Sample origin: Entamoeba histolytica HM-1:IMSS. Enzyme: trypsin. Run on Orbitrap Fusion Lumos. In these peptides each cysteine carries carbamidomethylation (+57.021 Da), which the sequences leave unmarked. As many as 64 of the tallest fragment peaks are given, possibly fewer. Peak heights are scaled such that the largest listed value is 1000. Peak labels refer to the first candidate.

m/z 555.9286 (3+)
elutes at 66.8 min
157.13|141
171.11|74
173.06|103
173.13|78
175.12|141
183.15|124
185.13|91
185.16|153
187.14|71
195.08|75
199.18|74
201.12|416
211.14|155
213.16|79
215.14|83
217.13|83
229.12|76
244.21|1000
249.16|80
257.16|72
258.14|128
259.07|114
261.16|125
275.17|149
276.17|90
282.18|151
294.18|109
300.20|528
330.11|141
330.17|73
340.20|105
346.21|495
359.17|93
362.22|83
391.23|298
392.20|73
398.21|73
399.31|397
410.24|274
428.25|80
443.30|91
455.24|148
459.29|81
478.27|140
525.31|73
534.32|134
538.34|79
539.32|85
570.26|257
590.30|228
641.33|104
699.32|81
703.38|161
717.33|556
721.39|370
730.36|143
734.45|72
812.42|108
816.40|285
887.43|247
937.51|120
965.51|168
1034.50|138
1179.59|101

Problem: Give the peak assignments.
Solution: 261.16 = y3+ +GGK | 398.21 = y4+ +H | 455.24 = y5+ +G | 570.26 = y6+ +D | 717.33 = y7+ +F | 359.17 = y7++ | 816.40 = y8+ +V | 887.43 = y9+ +A | 1034.50 = y10+ +F | 173.06 = b2+ +GD | 699.32 = y7-H2O+

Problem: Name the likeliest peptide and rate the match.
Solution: GDQM[Oxidation]ALFAVFDGHGGK (99%)

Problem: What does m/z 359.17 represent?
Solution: Identity of m/z 359.17: y7++ - the last 7 residues (FDGHGGK), charge 2+.